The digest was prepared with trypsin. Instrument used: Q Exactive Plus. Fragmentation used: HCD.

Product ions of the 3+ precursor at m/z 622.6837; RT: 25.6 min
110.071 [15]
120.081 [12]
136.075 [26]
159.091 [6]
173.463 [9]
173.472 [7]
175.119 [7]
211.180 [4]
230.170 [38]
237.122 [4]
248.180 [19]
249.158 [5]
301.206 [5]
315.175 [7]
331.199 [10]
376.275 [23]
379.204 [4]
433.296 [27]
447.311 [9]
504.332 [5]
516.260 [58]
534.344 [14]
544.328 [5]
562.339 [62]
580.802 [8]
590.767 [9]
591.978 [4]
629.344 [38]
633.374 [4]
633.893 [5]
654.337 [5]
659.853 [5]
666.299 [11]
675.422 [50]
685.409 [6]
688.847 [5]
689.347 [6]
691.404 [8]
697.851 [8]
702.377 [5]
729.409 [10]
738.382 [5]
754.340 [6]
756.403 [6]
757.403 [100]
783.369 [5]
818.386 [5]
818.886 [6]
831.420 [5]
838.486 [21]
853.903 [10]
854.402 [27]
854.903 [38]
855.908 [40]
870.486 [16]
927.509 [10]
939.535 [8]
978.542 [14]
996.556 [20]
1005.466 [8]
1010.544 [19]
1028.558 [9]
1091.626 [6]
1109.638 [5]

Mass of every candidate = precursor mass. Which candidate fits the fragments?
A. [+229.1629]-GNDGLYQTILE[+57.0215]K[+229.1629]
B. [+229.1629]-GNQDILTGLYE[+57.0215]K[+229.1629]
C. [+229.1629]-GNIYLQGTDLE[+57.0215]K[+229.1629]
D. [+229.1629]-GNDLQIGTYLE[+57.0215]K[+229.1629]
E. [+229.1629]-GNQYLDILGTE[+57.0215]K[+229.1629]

The answer is D, [+229.1629]-GNDLQIGTYLE[+57.0215]K[+229.1629]. Matched ions (b and y): 4 for A, 8 for B, 3 for C, 13 for D and 2 for E.

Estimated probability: 90%
Ion assignments: 376.275: y1; 562.339: y2; 675.422: y3; 838.486: y4; 939.535: y5; 996.556: y6; 1109.638: y7; 516.260: b3; 629.344: b4; 757.403: b5; 870.486: b6; 927.509: b7; 1028.558: b8; 544.328: y2-H2O; 978.542: y6-H2O; 1091.626: y7-H2O; 1010.544: b8-H2O; 729.409: a5; 136.075: imm Y; 230.170: cleaved tag